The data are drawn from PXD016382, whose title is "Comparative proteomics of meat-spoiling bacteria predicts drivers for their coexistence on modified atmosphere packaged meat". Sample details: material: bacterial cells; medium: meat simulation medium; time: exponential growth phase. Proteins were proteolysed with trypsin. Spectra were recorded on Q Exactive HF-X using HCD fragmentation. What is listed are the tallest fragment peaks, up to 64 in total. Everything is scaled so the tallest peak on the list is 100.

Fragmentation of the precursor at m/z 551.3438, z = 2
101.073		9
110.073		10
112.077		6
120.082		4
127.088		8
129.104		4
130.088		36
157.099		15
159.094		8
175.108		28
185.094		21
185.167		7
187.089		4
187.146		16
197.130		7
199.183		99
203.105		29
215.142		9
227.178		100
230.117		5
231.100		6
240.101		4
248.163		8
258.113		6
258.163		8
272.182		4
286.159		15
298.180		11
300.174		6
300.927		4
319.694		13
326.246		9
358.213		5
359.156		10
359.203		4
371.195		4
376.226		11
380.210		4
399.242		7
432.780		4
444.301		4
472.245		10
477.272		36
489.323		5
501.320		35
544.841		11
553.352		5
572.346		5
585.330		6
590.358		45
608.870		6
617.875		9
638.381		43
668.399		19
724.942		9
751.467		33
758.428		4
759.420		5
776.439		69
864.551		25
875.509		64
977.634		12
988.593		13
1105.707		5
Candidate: ILVWLTQTK (99%)
Modified residues: none | Precursor error: +12.4 ppm | Cleavages seen: 7 of 8 | Neutral mass: 1100.673 Da
Fragment annotation: b2 at 227.178; a2 at 199.183; y6 at 776.439; y7 at 875.509; y5 at 590.358; y4 at 477.272; y1-17 at 130.088; internal LT-28 at 187.146; internal VW at 286.159; y8 at 988.593; y3 at 376.226; b3 at 326.246; internal LT at 215.142; Imm-Q at 101.073; Imm-W at 159.094; internal VW-28 at 258.163; y2 at 248.163; internal LVW at 399.242; internal LT-18 at 197.130; internal WL at 300.174; y3-18 at 358.213; y5-18 at 572.346; internal TQ at 230.117; y6-17^2 at 380.210; y6-18 at 758.428; y1-18 at 129.104
Probably mixed in: TTLTEQLLLHGGVIR, charge 3, m/z 551.00; its peaks: b2 at 203.105; y4 at 444.301; y5 at 501.320; y6 at 638.381; y7 at 751.467; y8 at 864.551; y9 at 977.634